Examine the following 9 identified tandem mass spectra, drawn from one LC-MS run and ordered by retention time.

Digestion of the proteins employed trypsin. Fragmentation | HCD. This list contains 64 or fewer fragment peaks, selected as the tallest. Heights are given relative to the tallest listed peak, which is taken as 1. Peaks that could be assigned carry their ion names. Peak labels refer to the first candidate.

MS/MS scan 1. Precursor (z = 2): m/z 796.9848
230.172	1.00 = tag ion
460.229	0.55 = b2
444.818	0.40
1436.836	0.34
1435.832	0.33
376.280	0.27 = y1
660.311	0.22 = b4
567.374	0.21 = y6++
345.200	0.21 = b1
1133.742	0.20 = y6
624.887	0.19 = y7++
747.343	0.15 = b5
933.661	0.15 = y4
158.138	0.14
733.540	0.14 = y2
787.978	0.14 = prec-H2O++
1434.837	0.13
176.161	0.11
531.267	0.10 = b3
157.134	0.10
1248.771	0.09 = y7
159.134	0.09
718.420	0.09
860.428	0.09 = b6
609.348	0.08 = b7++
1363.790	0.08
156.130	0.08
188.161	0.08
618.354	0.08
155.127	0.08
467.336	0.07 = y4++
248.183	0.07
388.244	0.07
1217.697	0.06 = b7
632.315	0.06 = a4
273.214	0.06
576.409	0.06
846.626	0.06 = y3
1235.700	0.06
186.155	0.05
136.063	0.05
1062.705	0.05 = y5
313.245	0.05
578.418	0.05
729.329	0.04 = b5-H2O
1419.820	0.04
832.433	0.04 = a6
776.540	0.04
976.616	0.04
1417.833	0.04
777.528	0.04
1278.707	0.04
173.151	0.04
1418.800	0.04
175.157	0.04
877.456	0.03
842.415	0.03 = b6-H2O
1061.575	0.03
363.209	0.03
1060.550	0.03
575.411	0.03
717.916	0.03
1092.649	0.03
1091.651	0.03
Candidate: (tmt)-DDAESLK(tmt)K(tmt)
Probability correct: 99%

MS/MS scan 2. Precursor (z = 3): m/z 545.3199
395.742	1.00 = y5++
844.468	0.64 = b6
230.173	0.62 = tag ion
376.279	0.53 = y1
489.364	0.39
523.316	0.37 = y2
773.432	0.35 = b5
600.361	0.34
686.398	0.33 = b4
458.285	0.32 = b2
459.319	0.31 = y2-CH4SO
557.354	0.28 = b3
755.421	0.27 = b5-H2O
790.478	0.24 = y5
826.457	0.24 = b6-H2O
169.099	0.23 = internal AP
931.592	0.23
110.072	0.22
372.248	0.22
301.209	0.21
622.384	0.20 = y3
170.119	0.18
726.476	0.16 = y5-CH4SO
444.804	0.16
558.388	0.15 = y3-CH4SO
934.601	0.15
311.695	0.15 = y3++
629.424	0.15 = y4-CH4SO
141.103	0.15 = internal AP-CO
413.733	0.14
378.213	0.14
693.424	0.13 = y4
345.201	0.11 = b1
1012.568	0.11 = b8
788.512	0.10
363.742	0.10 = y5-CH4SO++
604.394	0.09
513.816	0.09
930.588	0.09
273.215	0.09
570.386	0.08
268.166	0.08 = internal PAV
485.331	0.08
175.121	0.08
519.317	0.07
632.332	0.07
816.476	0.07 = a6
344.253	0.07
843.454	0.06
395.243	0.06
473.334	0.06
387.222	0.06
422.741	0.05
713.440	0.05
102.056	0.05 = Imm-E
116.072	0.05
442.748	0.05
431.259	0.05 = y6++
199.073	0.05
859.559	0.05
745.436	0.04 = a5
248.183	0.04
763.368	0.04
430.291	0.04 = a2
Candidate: (tmt)-DLVESAPAVM(ox)K(tmt)
Probability correct: 99%

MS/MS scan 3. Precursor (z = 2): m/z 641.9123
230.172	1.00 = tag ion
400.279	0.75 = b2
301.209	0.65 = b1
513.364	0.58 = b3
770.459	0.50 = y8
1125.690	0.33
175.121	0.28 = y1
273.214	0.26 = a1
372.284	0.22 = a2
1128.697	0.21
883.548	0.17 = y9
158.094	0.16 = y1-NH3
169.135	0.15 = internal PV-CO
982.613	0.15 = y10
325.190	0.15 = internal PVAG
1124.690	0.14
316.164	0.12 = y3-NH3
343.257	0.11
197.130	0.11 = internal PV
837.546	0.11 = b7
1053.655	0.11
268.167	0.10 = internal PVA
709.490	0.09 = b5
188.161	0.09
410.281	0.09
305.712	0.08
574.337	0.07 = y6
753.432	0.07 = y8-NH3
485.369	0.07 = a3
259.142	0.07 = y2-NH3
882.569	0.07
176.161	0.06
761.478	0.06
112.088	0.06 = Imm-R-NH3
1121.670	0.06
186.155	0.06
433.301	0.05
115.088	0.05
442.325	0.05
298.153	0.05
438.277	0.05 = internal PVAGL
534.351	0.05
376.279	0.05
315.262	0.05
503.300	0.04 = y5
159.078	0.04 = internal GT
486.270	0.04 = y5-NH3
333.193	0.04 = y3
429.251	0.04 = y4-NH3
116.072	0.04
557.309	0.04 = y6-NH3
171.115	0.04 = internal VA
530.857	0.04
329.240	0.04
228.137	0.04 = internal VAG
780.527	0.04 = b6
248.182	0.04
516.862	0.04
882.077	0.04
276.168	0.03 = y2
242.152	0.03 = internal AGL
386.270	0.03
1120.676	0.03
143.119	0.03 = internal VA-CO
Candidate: (tmt)-AVIPVAGLGTR
Probability correct: 99%

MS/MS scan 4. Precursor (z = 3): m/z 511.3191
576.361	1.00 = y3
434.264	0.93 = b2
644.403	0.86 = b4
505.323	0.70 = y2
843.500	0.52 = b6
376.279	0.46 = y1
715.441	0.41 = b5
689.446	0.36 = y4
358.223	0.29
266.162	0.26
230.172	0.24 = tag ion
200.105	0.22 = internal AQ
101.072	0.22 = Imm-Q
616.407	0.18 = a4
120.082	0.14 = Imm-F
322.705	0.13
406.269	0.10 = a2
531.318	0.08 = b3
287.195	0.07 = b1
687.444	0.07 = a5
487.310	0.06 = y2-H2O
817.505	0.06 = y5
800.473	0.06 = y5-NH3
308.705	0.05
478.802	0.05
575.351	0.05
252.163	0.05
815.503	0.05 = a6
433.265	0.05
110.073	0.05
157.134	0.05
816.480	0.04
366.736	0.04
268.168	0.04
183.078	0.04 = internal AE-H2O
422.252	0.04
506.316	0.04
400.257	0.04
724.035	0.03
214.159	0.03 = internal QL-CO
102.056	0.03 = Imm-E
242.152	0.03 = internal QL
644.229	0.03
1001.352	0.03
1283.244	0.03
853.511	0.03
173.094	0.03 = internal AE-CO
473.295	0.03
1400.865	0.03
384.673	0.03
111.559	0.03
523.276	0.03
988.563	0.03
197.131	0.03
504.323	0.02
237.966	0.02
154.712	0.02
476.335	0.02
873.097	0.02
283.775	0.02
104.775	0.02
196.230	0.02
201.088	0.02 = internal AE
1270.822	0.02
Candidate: (tmt)-GFPIAQLAEK(tmt)
Probability correct: 99%

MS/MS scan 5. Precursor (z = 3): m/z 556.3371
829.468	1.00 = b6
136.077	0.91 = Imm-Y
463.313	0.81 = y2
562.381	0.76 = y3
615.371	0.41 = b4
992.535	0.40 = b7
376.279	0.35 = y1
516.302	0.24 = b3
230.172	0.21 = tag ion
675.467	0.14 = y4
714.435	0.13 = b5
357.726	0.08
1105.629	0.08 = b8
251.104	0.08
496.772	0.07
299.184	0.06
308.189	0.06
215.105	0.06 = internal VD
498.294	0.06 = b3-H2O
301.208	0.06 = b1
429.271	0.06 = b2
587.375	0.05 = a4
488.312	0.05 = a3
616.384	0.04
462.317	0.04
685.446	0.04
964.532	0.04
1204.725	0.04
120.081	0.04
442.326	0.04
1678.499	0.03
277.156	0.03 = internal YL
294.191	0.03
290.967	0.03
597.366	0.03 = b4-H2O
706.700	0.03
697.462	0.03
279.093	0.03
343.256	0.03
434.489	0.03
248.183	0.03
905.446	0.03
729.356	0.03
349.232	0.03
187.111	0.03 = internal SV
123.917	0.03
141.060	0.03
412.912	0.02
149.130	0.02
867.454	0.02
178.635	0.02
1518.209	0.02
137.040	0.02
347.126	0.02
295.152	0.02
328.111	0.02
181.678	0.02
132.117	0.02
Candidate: (tmt)-AQSVVDYLVSK(tmt)
Probability correct: 99%

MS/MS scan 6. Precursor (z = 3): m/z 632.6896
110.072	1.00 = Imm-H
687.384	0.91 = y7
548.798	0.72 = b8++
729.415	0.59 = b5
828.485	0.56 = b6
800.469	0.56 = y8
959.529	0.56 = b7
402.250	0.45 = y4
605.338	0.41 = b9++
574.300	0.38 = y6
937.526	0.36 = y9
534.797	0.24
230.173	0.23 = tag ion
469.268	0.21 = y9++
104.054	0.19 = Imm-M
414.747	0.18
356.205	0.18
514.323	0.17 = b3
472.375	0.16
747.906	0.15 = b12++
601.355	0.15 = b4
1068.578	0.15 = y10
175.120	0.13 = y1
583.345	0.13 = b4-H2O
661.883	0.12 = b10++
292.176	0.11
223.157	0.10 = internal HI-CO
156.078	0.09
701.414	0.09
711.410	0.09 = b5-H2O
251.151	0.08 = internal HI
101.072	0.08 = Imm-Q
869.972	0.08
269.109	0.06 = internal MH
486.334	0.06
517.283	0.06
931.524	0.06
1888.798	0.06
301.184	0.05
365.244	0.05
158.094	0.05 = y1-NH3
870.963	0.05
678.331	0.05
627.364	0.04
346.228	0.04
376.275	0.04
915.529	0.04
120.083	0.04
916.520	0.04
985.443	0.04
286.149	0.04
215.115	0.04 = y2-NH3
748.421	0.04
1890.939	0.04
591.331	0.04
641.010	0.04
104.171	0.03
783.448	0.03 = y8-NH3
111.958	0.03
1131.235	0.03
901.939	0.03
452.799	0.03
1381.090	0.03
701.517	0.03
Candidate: (tmt)-ANVSQVMHIIGDVAGR
Probability correct: 99%

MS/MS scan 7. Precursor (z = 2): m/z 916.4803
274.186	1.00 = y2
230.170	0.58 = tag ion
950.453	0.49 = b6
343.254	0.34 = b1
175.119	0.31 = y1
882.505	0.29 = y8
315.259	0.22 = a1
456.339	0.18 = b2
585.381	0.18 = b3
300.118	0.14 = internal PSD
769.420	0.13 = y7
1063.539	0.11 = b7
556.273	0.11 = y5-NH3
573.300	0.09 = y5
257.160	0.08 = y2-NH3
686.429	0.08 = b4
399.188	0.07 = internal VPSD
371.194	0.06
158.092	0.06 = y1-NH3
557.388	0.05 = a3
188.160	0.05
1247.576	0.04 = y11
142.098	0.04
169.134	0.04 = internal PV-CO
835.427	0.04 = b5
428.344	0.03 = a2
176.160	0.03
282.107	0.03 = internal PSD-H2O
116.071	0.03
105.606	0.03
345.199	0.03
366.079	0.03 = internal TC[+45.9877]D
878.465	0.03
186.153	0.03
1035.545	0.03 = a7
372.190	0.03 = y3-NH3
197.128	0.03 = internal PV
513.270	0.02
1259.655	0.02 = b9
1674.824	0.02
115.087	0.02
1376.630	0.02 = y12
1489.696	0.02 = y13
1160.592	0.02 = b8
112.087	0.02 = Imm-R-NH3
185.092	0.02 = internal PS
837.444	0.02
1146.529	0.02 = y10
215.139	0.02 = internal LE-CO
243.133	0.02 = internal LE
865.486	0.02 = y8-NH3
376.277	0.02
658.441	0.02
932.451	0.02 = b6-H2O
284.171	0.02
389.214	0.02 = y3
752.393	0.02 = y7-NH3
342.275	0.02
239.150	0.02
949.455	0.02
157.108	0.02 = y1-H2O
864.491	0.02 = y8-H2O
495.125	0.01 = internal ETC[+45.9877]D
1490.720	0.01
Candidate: [+229.1629]-LLETC[+45.9877]DIPVPSDVR
Probability correct: 90%

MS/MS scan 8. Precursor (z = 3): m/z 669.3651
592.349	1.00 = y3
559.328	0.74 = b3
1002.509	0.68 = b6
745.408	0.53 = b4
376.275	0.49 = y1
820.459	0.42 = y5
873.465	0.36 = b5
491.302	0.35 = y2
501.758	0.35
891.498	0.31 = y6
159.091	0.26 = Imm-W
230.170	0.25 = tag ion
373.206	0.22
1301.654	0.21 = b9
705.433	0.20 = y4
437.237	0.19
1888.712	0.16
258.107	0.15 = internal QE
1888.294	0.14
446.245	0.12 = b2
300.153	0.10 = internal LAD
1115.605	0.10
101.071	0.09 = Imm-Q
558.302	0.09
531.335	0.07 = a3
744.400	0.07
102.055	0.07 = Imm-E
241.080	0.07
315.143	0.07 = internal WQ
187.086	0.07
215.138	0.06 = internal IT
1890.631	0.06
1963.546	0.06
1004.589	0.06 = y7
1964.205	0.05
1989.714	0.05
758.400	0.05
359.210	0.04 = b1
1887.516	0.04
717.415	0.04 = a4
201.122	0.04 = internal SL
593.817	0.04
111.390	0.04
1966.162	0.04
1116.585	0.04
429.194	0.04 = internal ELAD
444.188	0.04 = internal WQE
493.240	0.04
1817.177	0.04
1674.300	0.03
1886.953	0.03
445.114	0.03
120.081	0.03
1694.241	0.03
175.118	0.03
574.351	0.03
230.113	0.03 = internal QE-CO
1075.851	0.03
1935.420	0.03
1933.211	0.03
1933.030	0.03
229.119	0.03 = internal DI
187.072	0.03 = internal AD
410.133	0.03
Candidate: (tmt)-ESLWQELADITDK(tmt)
Probability correct: 90%

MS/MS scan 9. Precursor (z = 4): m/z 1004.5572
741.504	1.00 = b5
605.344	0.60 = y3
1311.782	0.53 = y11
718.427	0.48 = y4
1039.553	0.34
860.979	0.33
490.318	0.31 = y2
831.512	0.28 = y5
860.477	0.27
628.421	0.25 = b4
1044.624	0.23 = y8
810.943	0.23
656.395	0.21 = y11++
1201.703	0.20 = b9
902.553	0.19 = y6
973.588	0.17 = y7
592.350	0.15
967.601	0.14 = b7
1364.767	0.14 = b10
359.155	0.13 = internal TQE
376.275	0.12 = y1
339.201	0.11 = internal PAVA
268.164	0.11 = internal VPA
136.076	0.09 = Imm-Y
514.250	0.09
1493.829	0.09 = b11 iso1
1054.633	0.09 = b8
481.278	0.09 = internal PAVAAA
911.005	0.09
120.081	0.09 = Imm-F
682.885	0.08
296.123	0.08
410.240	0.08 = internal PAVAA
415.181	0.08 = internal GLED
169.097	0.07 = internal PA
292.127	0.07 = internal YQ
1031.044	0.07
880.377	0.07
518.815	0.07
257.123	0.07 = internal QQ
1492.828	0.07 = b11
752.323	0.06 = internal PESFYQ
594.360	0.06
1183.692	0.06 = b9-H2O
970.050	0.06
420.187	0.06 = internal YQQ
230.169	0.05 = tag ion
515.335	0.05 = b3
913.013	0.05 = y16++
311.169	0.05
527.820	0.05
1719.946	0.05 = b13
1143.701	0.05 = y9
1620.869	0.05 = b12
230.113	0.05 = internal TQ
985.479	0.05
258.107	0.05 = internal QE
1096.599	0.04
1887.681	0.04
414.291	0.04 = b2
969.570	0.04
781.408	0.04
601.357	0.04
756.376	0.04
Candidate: (tmt)-LATILPESFYQQVTQEIGLEDVPAVAAALLDNK(tmt)
Probability correct: 90%